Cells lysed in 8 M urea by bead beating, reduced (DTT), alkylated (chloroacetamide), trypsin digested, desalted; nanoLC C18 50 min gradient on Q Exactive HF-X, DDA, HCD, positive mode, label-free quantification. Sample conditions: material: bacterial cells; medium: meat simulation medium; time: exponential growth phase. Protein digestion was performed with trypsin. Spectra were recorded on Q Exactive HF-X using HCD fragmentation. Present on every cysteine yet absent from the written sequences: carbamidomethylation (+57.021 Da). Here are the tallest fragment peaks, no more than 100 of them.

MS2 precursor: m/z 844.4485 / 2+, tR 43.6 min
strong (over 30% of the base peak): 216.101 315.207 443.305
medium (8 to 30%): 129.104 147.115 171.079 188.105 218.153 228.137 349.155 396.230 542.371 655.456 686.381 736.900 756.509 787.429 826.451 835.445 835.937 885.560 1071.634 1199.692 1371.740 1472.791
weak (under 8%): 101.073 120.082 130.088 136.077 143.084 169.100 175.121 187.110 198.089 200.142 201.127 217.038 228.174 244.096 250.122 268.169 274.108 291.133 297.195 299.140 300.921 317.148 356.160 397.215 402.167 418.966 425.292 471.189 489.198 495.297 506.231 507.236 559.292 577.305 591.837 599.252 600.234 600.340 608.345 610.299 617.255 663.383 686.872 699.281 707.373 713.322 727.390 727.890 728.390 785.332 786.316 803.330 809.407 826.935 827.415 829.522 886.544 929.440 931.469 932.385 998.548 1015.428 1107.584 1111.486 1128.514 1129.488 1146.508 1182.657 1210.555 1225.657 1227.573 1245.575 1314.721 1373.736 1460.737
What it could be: {"NTTGDQWETLVKPAK": 0.99}
Calculated monoisotopic mass: 1686.8577 Da; Mass error: +14.7 ppm; Share of listed intensity explained: 75%
Peak labels: 147.12: y1 | 218.15: y2 | 315.21: y3 | 443.31: y4 | 542.37: y5 | 655.46: y6 | 756.51: y7 | 885.56: y8 | 1071.63: y9 | 1199.69: y10 | 600.34: y10^2 | 1314.72: y11 | 1371.74: y12 | 686.38: y12^2 | 1472.79: y13 | 736.90: y13^2 | 787.43: y14^2 | 216.10: b2 | 317.15: b3 | 489.20: b5 | 617.26: b6 | 803.33: b7 | 932.39: b8 | 1146.51: b10 | 1245.58: b11 | 129.10: y1-18 | 130.09: y1-17 | 200.14: y2-18 | 201.13: y2-17 | 297.20: y3-18 | 425.29: y4-18 | 1182.66: y10-17 | 591.84: y10-17^2 | 727.89: y13-18^2 | 728.39: y13-17^2 | 198.09: b2-18 | 299.14: b3-18 | 356.16: b4-18 | 471.19: b5-18 | 599.25: b6-18 | 600.23: b6-17 | 785.33: b7-18 | 786.32: b7-17 | 1015.43: b9-18 | 1128.51: b10-18 | 1129.49: b10-17 | 1227.57: b11-18 | 188.11: a2 | 835.45: precursor-18^2 | 835.94: precursor-17^2 | 169.10: int. PA | 228.17: int. VK | 244.10: int. DQ | 274.11: int. TGD | 402.17: int. TGDQ | 101.07: immonium Q